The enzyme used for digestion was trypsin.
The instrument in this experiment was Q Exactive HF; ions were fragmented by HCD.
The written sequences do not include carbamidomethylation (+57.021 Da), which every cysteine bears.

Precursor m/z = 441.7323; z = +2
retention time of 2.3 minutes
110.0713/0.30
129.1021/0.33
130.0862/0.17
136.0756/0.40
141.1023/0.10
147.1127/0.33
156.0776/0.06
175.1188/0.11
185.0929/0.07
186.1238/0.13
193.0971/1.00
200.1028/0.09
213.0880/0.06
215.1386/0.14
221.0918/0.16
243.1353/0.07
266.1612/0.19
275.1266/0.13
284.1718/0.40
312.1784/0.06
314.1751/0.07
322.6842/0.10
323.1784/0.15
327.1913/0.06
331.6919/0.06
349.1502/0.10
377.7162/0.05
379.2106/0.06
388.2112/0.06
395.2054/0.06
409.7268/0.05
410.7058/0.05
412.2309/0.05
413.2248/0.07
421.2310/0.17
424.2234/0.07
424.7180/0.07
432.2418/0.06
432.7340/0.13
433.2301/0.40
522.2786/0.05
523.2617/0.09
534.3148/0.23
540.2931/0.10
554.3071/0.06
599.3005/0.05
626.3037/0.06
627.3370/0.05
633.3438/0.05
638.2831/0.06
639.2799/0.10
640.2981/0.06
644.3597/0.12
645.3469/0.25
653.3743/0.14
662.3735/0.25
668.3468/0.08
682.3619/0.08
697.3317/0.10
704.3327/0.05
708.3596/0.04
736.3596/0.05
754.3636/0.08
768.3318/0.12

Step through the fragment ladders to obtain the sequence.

Precursor: m/z 441.7323; charge: 2+; neutral mass: 881.450 Da.

y series, C-terminal residue first, counted from water plus a proton (19.018):
y1 147.1127: +128.0949 = K
y2 284.1718: +137.0591 = H
y3 421.2310: +137.0592 = H
y4 534.3148: +113.0838 = L/I
y5 662.3735: +128.0587 = Q
Mass difference, last y ion to MH+: 220.08 = perhaps G + Y (order unknown)

Beginning at a proton (1.007), read the b ions from the N-terminus:
b2 221.0918: +220.0845 = perhaps G + Y (order unknown)
b3 349.1502: +128.0584 = Q
b5 599.3005: +250.1503 = perhaps H + L/I (order unknown)
b6 736.3596: +137.0591 = H
(MH+ - H2O) less the final b ion: 128.09 = K

Combined: (220.0845 Da)QLHHK. These steps give only the mass of each gap. Mass does not tell L from I, so L stands for either.

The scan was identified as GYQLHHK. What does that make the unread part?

220.0845 Da is GY, whose residues add up to 220.085.
Whole peptide: calculated 881.451 Da, measured 881.450.

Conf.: 99%
Ions assigned:
- y1 +K, 147.1127
- y2 +H, 284.1718
- y3 +H, 421.2310
- y4 +L, 534.3148
- y5 +Q, 662.3735
- y5++, 331.6919
- y6++ +Y, 413.2248
- b2 +GY, 221.0918
- b3 +Q, 349.1502
- b5 +LH, 599.3005
- b6 +H, 736.3596
- y1-H2O, 129.1021
- y1-NH3, 130.0862
- y2-H2O, 266.1612
- y5-NH3, 645.3469
- y5-NH3++, 323.1784
- a2, 193.0971
- a6, 708.3596
- int. HH, 275.1266
- int. QLH, 379.2106
- int. LHH, 388.2112
- H immonium, 110.0713
- Y immonium, 136.0756